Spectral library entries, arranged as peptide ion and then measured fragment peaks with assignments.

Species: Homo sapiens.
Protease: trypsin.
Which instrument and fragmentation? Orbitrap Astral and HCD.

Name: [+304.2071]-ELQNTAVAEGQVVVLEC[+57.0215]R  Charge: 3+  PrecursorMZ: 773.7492
110.071	35
158.092	9 y1-NH3
169.060	11
171.077	10
171.113	16
173.092	24
175.118	59 y1
186.087	10
198.087	24
199.092	25
201.087	9
227.113	10
230.121	13
261.122	15
267.357	10
282.688	15
286.139	10
297.120	15
305.214	12 whole tag
318.122	15 y2-NH3
323.224	13
324.204	11
335.149	51 y2
338.201	31
357.191	10
366.152	12
368.157	10
374.202	19
384.228	14
386.709	10
388.287	13
389.237	13
395.222	22
400.166	10
401.163	13
413.727	9
418.298	11
423.736	14
431.748	18
434.256	35 b1
436.743	100
445.747	76
450.250	11
451.318	13
464.191	18 y3
467.761	14
472.260	60
481.264	22
485.232	9
547.340	46 b2
547.792	10
557.809	11
558.641	20
564.370	11
564.410	11
566.319	17
567.260	10
577.271	14 y4
609.832	16
636.356	13
641.777	15
647.413	13
647.873	11
659.836	25
660.284	10
675.401	80 b3
676.345	19 y5
716.076	12
725.874	12
762.920	25
766.060	18
775.414	52 y6
789.439	11 b4
846.459	16
864.447	12
874.481	19 y7
894.464	13
895.666	13
905.516	10
916.943	12
941.618	17
942.486	14
943.517	20 b6-H2O
944.497	19 b6-NH3
950.076	12
961.528	26 b6
987.521	10
995.525	11
1001.557	13
1053.797	23
1059.565	55 y9
1060.599	47 b7
1061.586	14
1067.525	11
1143.578	13
1188.608	35 y10
1245.452	22
1259.639	61 y11
1358.709	12 y12
1359.708	13 y12 M+1
Estimated probability: 0.99

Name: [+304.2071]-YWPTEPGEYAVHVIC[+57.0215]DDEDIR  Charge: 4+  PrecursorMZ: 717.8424
110.071	34 imm. H
136.076	6 imm. Y
155.081	12 int(PG)
158.092	5 y1-NH3
159.091	22 imm. W
171.113	8 int(AV)
175.119	31 y1
181.097	21
187.070	4 int(GE)
187.086	5
201.123	5
209.139	4 int(VH-CO)
237.135	15 int(VH)
256.143	5
282.144	7
284.124	24 int(EPG)
288.203	83 y2
293.113	6 int(EY)
305.214	9 whole tag
306.167	5
310.139	7
313.682	5
327.682	5
350.148	6
362.212	4
377.682	5
385.181	5
403.230	9 y3
419.190	5
421.171	8 int(GEYA)
424.755	4
426.730	9
427.214	7
440.284	14 a1
447.189	14 int(PGEY)
451.318	6
467.282	8
468.276	100 b1
471.234	6 int(YAVH)
480.164	5
482.249	6
518.224	12 y8++
525.288	4
532.270	15 y4
580.745	4
582.813	4
589.299	5
617.292	11 int(PGEYAV)
626.360	15 a2
630.288	10
636.284	8 y10++
638.624	7
641.685	7
647.300	13 y5
654.357	82 b2
660.370	6
689.501	6
699.354	4
709.843	8
713.337	11 precursor-H2O++++
713.375	7
713.588	5 precursor-NH3++++
732.119	6
754.347	14
762.334	6 y6
765.770	5
776.957	4
790.139	8
801.180	7
817.069	6
833.443	5
834.445	11 b4-H2O
852.452	14 b4
853.421	6
854.204	6
862.365	5
896.403	8
922.360	19 y7
944.433	31 y16++
955.783	4
961.983	5
981.500	9 b5
1014.997	6
1035.441	28 y8
1062.045	4
1070.585	6
1092.586	8
1125.936	7
1134.506	19 y9
1138.115	5
1162.598	5
1166.584	8
1180.314	11
1181.560	5
1221.751	10
1228.145	4
1271.569	25 y10
1370.649	12 y11
1412.502	11
1442.682	4
Estimated probability: 0.99

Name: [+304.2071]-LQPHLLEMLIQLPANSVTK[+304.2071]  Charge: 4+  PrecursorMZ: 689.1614
110.070	3 imm. H
115.086	6
120.080	3
136.088	4
141.101	3 int(PA-CO)
157.108	4
169.097	9 int(PA)
173.127	5
190.052	3
208.105	3
230.113	8
235.118	4 int(PH)
244.137	4
265.131	4
276.686	6 y2++
283.102	4
283.138	3 int(PAN)
330.211	5
343.717	6
351.724	6
352.159	7
353.145	3
371.176	4
376.737	4
386.204	4
390.740	28 b4++
398.221	7
424.215	8
427.178	4
432.778	8
441.254	8
447.280	37 b5++
451.321	15 y1
466.247	3
481.279	3
487.259	3 int(LLEM)
503.821	29 b6++
508.338	6
510.309	3
510.801	10 y7++
521.278	3
546.355	14 b2
551.364	4
552.365	52 y2
554.351	10
559.129	5
559.828	5 b7-NH3++
567.838	4
568.341	92 b7++
571.837	3
576.334	3
591.272	4
603.874	5
605.389	12
610.317	7
610.405	6
615.320	9
620.366	12
621.330	5
625.853	9
633.866	100 b8++
638.352	3
641.843	4
651.444	8 y3
652.439	4
671.361	5
684.907	18 precursor-NH3++++
685.674	8
702.609	4
707.375	5
721.937	5
728.749	7
732.442	7
746.945	15 b10++
774.793	12
780.461	5 b4
786.533	4
792.800	13
823.410	15
834.450	3
840.491	4
852.515	5 y5
868.021	9
872.755	23
906.518	7 y6-NH3
920.009	4
958.827	10
959.494	5
1030.173	14
1066.062	30
1132.681	4
1135.688	3 b7
1183.065	8
1213.319	11
1224.471	3
1266.730	5 b8
1334.762	13
1372.200	4
1492.878	4 b10
1545.849	3
Estimated probability: 0.99